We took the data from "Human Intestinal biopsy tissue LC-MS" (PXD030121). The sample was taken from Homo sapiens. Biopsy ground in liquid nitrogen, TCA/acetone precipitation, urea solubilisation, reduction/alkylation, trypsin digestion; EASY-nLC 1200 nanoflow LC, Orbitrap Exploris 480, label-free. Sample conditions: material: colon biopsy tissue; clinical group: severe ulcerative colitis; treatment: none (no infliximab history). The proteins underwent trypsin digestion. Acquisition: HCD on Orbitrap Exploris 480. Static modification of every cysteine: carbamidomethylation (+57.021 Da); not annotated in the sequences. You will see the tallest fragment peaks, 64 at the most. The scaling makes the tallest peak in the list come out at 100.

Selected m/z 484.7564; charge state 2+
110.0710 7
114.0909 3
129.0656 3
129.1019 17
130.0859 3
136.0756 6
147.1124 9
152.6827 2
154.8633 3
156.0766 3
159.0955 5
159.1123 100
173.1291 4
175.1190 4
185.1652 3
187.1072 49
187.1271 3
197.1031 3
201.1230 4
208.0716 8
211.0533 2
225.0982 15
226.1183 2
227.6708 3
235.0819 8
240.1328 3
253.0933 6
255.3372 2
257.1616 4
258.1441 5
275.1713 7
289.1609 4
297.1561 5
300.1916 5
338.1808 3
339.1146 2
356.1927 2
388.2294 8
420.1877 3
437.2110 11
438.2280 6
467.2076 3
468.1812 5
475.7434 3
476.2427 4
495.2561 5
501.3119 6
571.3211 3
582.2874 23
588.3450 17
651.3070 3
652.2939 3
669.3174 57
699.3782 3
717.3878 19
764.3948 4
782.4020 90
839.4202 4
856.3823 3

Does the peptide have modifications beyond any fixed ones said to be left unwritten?
The answer is no.

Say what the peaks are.
- y1-H2O, 129.1019
- y1-NH3, 130.0859
- immonium Y, 136.0756
- y1, 147.1124
- a2, 159.1123
- int(LS-CO), 173.1291
- b2, 187.1072
- int(LS), 201.1230
- y2-H2O, 257.1616
- y2-NH3, 258.1441
- y2, 275.1713
- b3, 300.1916
- y3, 438.2280
- precursor-NH3++, 476.2427
- y4, 495.2561
- y5, 582.2874
- y6-H2O, 651.3070
- y6-NH3, 652.2939
- y6, 669.3174
- y7-H2O, 764.3948
- y7, 782.4020

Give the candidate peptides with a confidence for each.
SVLSSGYQK
Assignment confidence: high

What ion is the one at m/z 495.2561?
The peak at m/z 495.2561 is assigned to y4, which represents the last 4 residues (GYQK), charge 1+.